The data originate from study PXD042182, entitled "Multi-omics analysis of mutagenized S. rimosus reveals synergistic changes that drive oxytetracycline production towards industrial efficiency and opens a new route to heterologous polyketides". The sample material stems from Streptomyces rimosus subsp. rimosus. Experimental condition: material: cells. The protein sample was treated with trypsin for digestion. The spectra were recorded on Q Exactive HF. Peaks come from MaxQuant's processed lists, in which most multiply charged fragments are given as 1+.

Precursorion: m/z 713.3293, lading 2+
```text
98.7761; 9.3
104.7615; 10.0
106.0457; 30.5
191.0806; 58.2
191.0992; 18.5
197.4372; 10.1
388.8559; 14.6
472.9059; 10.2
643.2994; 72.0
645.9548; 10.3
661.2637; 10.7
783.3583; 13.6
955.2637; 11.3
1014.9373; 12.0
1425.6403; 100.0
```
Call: AAGC(cam)GTHKPGPGC(cam)R, possible, 60%
Ion assignments:
1425.6403: parent
643.2994: y6
783.3583: b8